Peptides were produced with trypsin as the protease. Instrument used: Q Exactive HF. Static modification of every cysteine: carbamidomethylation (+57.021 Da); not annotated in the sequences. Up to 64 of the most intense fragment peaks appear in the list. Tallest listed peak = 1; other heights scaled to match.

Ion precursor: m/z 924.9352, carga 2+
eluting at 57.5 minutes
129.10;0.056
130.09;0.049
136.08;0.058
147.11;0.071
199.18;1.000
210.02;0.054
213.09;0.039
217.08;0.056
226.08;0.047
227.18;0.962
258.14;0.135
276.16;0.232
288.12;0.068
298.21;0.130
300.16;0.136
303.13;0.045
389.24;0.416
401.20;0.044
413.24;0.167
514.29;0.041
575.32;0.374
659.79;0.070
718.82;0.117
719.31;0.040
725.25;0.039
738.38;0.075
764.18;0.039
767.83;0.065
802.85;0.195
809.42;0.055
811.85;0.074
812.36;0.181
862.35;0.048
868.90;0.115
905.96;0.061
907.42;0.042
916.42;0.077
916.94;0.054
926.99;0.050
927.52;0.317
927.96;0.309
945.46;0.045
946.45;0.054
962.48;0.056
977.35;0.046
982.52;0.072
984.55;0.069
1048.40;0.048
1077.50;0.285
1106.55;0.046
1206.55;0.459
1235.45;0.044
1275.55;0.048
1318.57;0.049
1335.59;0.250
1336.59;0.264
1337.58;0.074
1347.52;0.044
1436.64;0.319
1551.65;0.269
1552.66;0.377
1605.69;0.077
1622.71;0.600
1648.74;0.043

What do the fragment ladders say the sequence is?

The uncharged mass of the precursor at m/z 924.9352 (2+) is 1847.856 Da.

The y-ion series, read from the C-terminus, with a start of 19.018 (water plus a proton):
y1 147.11: +128.09 = K
y2 276.16: +129.05 = E
y3 389.24: +113.08 = L/I
y4 575.32: +186.08 = W
y5 738.38: +163.06 = Y
y6 809.42: +71.04 = A
y7 962.48: +153.06 = H(+15.99)
y8 1077.50: +115.02 = D
y9 1206.55: +129.05 = E
y10 1335.59: +129.04 = E
y11 1436.64: +101.05 = T
y12 1551.65: +115.01 = D
From the final y ion to the full peptide (MH+): 297.21 = a gap, not read here

b series, reading in from the N-terminus, initial value a proton (1.007):
b2 227.18: +226.17 = possibly L/I + L/I
b3 298.21: +71.03 = A
b4 413.24: +115.03 = D
b5 514.29: +101.05 = T

Result: <gap 226.17>ADTEEDH[Oxidation]AYWLEK, incomplete where a mass is shown. Leu and Ile weigh the same, so both are written L.

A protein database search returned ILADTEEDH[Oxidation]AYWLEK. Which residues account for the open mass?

226.17: IL, 226.168 by calculation
Its calculated mass is 1847.858 Da, and the precursor gives 1847.856.

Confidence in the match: 90%
Peak labels: y(1)-H2O 129.10; y(1)-NH3 130.09; Y immonium 136.08; y(1) 147.11; a(2) 199.18; int(DT) 217.08; b(2) 227.18; y(2)-H2O 258.14; y(2) 276.16; int(ADT) 288.12; b(3) 298.21; int(LAD) 300.16; y(3) 389.24; b(4) 413.24; b(5) 514.29; y(4) 575.32; y(10)-NH3 2+ 659.79; y(11) 2+ 718.82; y(5) 738.38; y(13)-H2O 2+ 802.85; y(6) 809.42; y(13) 2+ 811.85; parent-NH3 2+ 916.42; y(7)-NH3 945.46; y(7) 962.48; y(8) 1077.50; y(9) 1206.55; y(10)-NH3 1318.57; y(10) 1335.59; y(10) isotope 1336.59; y(11) 1436.64; y(12) 1551.65; y(12) isotope 1552.66; y(13) 1622.71